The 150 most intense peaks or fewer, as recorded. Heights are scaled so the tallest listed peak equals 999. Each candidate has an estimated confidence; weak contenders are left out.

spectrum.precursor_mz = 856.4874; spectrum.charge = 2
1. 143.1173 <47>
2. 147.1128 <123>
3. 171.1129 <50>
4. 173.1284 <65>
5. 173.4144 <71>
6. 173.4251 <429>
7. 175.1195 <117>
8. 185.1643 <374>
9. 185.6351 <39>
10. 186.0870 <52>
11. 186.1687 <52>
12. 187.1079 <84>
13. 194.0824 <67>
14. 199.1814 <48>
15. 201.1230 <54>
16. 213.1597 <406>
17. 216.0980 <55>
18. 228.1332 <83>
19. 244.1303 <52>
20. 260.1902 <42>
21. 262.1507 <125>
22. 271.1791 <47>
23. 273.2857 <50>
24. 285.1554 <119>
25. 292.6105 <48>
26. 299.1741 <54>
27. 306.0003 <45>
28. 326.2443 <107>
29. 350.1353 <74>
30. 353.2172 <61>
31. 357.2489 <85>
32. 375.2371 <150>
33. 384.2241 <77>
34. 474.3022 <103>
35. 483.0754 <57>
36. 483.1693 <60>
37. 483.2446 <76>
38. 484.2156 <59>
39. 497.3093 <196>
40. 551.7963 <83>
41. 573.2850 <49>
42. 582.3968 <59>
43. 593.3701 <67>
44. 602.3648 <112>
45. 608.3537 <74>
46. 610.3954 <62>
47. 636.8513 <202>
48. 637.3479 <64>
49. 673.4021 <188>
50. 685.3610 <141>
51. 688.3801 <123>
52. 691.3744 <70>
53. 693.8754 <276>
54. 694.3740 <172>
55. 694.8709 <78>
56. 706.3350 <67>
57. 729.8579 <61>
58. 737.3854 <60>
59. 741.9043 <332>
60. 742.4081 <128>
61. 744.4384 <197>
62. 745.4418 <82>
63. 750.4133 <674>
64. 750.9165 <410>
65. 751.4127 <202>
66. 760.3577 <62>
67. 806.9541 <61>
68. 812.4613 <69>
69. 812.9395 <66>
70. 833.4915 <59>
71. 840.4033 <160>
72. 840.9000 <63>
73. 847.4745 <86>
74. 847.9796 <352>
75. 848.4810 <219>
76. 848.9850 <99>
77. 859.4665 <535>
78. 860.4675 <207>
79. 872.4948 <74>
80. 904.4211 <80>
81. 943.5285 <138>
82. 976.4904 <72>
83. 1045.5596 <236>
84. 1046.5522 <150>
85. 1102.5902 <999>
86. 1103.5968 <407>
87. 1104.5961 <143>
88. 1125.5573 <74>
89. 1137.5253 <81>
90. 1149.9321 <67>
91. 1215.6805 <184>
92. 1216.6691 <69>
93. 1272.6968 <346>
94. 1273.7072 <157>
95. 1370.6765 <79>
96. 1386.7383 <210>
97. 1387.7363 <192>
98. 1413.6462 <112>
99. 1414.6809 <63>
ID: VILNGLGK(cm)DAAQVISR - 0.75
Observed mass: 1710.960 Da
Peak identities: 1102.5902 [y10], 750.4133 [y14(2+)], 859.4665 [y8], 750.9165 [y14(2+) iso1], 1103.5968 [y10 iso1], 213.1597 [b2], 185.1643 [a2], 847.9796 [p-NH3(2+)], 1272.6968 [y12], 741.9043 [y14-NH3(2+)], 693.8754 [y13(2+)], 1045.5596 [y9], 848.4810 [p-NH3(2+) iso1], 1386.7383 [y13], 860.4675 [y8 iso1], 636.8513 [y12(2+)], 751.4127 [y14(2+) iso2], 744.4384 [y7], 497.3093 [b5], 1387.7363 [y13 iso1], 673.4021 [y6], 1215.6805 [y11], 694.3740 [y13(2+) iso1], 1273.7072 [y12 iso1], 375.2371 [y3], 1104.5961 [y10 iso2], 685.3610 [y13-NH3(2+)], 742.4081 [y14-NH3(2+) iso1], 262.1507 [y2], 285.1554 [LNG internal], 175.1195 [y1], 602.3648 [y5], 326.2443 [b3], 474.3022 [y4], 848.9850 [p-NH3(2+) iso2], 228.1332 [LN internal], 551.7963 [y10(2+)], 745.4418 [y7 iso1], 694.8709 [y13(2+) iso2], 593.3701 [b6-NH3], 173.1284 [IS-CO internal], 637.3479 [y12(2+) iso1], 610.3954 [b6], 806.9541 [y15(2+)], 582.3968 [a6], 299.1741 [AQV internal], 201.1230 [IS internal], 244.1303 [GK(cm) internal], 186.1687 [a2 iso1], 171.1129 [GL internal], 143.1173 [GL-CO internal]

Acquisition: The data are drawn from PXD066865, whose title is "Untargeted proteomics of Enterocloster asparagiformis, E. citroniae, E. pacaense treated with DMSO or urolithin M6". The sample: material: cell lysate; treatment: vehicle (DMSO); time: 4 h. The peptides come from proteins digested with trypsin. Acquisition instrument: Orbitrap Fusion.